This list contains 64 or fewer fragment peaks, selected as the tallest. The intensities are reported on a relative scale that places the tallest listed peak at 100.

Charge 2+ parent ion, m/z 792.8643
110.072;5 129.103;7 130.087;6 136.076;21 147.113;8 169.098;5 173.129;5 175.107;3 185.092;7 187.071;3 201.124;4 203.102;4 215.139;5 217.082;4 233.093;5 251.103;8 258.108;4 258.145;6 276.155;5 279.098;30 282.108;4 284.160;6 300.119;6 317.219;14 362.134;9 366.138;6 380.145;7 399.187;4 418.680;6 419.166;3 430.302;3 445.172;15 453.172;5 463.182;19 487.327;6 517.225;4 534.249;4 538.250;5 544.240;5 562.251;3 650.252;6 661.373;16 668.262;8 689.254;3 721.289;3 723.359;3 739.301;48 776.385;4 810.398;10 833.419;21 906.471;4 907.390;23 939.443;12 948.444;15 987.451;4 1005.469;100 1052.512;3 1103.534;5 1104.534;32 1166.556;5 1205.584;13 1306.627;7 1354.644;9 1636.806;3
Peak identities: 129.103 is y1-H2O | 130.087 is y1-NH3 | 136.076 is imm Y | 147.113 is y1 | 173.129 is int(TV-CO) | 175.107 is int(TT-CO) | 185.092 is int(TT-H2O) | 201.124 is int(TV) | 203.102 is int(TT) | 217.082 is int(DT) | 251.103 is a2 | 258.145 is int(TVG) | 279.098 is b2 | 317.219 is y3 | 362.134 is b3-H2O | 380.145 is b3 | 430.302 is y4 | 463.182 is b4-H2O | 487.327 is y5 | 562.251 is b5-H2O | 661.373 is y6 | 833.419 is y8 | 948.444 is y9 | 987.451 is y10-H2O | 1005.469 is y10 | 1104.534 is y11 | 1205.584 is y12 | 1306.627 is y13
Match: YDTTVGDGDC[Propionamide]GIGLK 0.90
Calculated mass: 1583.7137 Da
Precursor error: +0.2 ppm
Explained intensity: 60%
Bond coverage: 11 of 14
Protein match: Dihydroxyacetone kinase (SMACR_02626, A0A8S9A4M4)
Organism: Sordaria macrospora

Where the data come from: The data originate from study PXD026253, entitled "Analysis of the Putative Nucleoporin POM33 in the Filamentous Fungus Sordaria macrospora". Species: Sordaria macrospora. The study asks which proteins interact with the putative nucleoporin POM33 in Sordaria macrospora, and whether it anchors the STRIPAK complex. TagRFP-T pulldowns from a POM33-TagRFP-T complemented deletion strain were compared with a free TagRFP-T control strain, with three biological replicates in two independent experiments, followed by label-free quantification. Experimental condition: material: mycelium; medium: biomalt maize medium (BMM), liquid; time: 3 days growth; extract: anti-TagRFP-T pulldown, in-gel tryptic digest. Protein cleavage by trypsin. Instrument for these spectra: Q Exactive HF. Note that fragments of known charge are reported as if singly charged.